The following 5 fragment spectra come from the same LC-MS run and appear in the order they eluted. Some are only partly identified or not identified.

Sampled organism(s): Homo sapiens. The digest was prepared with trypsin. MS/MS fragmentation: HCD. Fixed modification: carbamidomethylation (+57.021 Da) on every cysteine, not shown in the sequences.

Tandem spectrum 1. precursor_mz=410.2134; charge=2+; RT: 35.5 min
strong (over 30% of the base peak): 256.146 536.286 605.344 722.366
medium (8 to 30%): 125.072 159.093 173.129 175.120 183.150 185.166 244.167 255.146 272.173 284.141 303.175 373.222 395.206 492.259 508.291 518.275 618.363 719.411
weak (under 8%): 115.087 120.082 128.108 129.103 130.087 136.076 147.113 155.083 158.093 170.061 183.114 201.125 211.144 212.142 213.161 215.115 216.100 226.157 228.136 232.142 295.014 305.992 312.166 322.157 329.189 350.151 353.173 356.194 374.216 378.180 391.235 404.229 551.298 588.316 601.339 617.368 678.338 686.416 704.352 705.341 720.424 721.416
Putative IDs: {"PWYTPR": "99%"}
Elemental formula: C40H54N10O9; Monoisotopic mass: 818.4075 Da; Share of listed intensity explained: 52%; Cleavages seen: 5 of 5
Annotated peaks: 175.120 (y1), 272.173 (y2), 373.222 (y3), 536.286 (y4), 722.366 (y5), 284.141 (b2), 158.093 (y1-17), 255.146 (y2-17), 356.194 (y3-17), 518.275 (y4-18), 704.352 (y5-18), 705.341 (y5-17), 353.173 (y5-17(2+)), 256.146 (a2), 322.157 (internal-WY-28), 350.151 (internal-WY), 136.076 (Imm-Y), 159.093 (Imm-W)

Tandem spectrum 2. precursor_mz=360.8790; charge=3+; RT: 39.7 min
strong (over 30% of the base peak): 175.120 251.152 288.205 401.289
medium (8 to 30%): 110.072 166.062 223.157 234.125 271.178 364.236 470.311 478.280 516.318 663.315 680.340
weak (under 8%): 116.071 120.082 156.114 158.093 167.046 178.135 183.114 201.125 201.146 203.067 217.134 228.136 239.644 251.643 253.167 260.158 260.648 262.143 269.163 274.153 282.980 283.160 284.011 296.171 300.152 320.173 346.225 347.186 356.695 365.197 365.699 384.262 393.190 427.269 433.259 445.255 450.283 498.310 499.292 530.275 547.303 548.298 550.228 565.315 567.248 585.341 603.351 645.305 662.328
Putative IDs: {"LHLNSN[Deamidated]LLR": "99%"}
Elemental formula: C47H81N15O14; Monoisotopic mass: 1079.6087 Da; Share of listed intensity explained: 77%; Cleavages seen: 7 of 8
Annotated peaks: 175.120 (y1), 288.205 (y2), 401.289 (y3), 201.146 (y3(2+)), 516.318 (y4), 603.351 (y5), 251.152 (b2), 364.236 (b3), 478.280 (b4), 239.644 (b4(2+)), 565.315 (b5), 283.160 (b5(2+)), 680.340 (b6), 158.093 (y1-17), 271.178 (y2-17), 384.262 (y3-17), 498.310 (y4-18), 499.292 (y4-17), 585.341 (y5-18), 346.225 (b3-18), 547.303 (b5-18), 274.153 (b5-18(2+)), 662.328 (b6-18), 663.315 (b6-17), 223.157 (a2), 450.283 (a4), 203.067 (internal-SN[Deamidated]), 228.136 (internal-LN), 365.197 (internal-HLN), 110.072 (Imm-H)

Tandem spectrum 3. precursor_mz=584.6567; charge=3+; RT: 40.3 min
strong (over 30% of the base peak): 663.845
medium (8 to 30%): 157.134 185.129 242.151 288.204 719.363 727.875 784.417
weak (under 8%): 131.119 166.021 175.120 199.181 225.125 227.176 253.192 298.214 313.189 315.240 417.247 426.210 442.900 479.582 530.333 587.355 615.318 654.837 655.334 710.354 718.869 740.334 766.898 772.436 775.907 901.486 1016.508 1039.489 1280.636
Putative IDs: {"ALLQPGRDEGQGLELR": "99%"}
Elemental formula: C74H126N24O25; Monoisotopic mass: 1750.9326 Da; Share of listed intensity explained: 90%; Cleavages seen: 12 of 15
Annotated peaks: 175.120 (y1), 288.204 (y2), 417.247 (y3), 530.333 (y4), 587.355 (y5), 772.436 (y7), 901.486 (y8), 1016.508 (y9), 615.318 (y11(2+)), 663.845 (y12(2+)), 727.875 (y13(2+)), 784.417 (y14(2+)), 185.129 (b2), 298.214 (b3), 654.837 (y12-18(2+)), 655.334 (y12-17(2+)), 718.869 (y13-18(2+)), 719.363 (y13-17(2+)), 775.907 (y14-17(2+)), 157.134 (a2), 199.181 (internal-LL-28), 227.176 (internal-LL), 242.151 (internal-LQ), 426.210 (internal-PGRD)

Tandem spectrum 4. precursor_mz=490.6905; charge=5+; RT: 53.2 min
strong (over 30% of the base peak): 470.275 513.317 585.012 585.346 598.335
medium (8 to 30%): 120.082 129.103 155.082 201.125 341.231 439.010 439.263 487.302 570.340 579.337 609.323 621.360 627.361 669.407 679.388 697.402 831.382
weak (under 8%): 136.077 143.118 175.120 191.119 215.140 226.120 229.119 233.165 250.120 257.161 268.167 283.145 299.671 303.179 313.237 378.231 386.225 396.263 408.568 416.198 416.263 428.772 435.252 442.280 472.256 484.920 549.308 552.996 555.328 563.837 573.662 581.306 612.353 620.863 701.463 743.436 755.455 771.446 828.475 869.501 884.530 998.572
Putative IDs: {"RALEQVPGLKFLDLNKNPLQR": "99%"}
Elemental formula: C110H185N33O30; Monoisotopic mass: 2448.3965 Da; Share of listed intensity explained: 69%; Cleavages seen: 14 of 20
Annotated peaks: 175.120 (y1), 303.179 (y2), 416.263 (y3), 513.317 (y4), 257.161 (y4(2+)), 627.361 (y5), 755.455 (y6), 378.231 (y6(2+)), 869.501 (y7), 435.252 (y7(2+)), 549.308 (y9(2+)), 679.388 (y11(2+)), 743.436 (y12(2+)), 585.012 (y15(3+)), 341.231 (b3), 470.275 (b4), 598.335 (b5), 299.671 (b5(2+)), 697.402 (b6), 581.306 (b5-17), 313.237 (a3), 442.280 (a4), 570.340 (a5), 669.407 (a6), 155.082 (internal-PG), 201.125 (internal-LD-28), 229.119 (internal-LD), 268.167 (internal-PGL), 396.263 (internal-PGLK), 120.082 (Imm-F), 585.346 (y15(3+) 13C)

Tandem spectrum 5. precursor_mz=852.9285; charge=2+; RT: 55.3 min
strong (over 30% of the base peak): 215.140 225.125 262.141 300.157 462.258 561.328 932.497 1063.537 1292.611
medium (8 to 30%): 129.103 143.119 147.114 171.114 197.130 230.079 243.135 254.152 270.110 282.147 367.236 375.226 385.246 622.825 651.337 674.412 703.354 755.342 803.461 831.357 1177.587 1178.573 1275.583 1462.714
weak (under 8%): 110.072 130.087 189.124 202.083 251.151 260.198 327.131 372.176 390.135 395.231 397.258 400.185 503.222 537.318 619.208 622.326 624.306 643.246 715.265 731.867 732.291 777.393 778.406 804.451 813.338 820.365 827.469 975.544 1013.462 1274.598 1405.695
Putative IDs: {"ELGLN[Deamidated]NMEELVSIDK": "60%", "ELGLNN[Deamidated]MEELVSIDK": "40%"}
Annotated peaks (best match): 147.114 (y1), 262.141 (y2), 375.226 (y3), 462.258 (y4), 561.328 (y5), 674.412 (y6), 803.461 (y7), 932.497 (y8), 1063.537 (y9), 1177.587 (y10), 1292.611 (y11), 1405.695 (y12), 703.354 (y12(2+)), 1462.714 (y13), 731.867 (y13(2+)), 243.135 (b2), 300.157 (b3), 129.103 (y1-18), 130.087 (y1-17), 1274.598 (y11-18), 1275.583 (y11-17), 225.125 (b2-18), 282.147 (b3-18), 395.231 (b4-18), 624.306 (b6-18), 755.342 (b7-18), 215.140 (a2), 143.119 (internal-LG-28), 171.114 (internal-LG), 202.083 (internal-N[Deamidated]N-28), 230.079 (internal-N[Deamidated]N), 372.176 (internal-EEL), 390.135 (internal-MEE), 400.185 (internal-GLN[Deamidated]N), 503.222 (internal-MEEL)